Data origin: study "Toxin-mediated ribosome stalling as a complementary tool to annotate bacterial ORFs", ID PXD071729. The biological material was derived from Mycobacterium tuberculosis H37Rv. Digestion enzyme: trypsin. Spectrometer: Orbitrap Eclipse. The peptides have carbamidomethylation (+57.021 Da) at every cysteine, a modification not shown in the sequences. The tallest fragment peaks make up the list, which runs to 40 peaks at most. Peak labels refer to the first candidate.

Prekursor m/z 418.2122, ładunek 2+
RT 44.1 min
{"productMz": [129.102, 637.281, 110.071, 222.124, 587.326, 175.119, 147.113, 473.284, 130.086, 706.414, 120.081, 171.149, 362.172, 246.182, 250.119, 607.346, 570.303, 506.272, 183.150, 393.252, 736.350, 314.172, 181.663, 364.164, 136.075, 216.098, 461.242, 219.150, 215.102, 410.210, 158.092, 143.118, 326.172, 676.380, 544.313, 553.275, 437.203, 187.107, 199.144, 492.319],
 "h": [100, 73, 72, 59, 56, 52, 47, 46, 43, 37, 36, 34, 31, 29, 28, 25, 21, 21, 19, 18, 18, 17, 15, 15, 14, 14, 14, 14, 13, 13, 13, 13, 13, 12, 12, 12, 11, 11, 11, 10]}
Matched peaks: y5 (637.281), y1 (175.119), a2 (171.149), y6 (736.350), y1-NH3 (158.092), y3 (437.203), b2 (199.144)
Top hit: VVAEMMR, 0.98
Chemical formula: C34H62N10O10S2; Monoisotopic mass: 834.4092 Da; Mass error: +0.8 ppm; Share of listed intensity explained: 19%; From protein: Molybdopterin molybdenumtransferase 2 (moaE2, P9WJQ5); Taxon: Mycobacterium tuberculosis; Precursor neutral mass: 834.410 Da
Further peaks fit a co-eluting peptide: KVDVFVK (2+), giving y1 (147.113), y2 (246.182), y3 (393.252), y4 (492.319), y5 (607.346), y6 (706.414)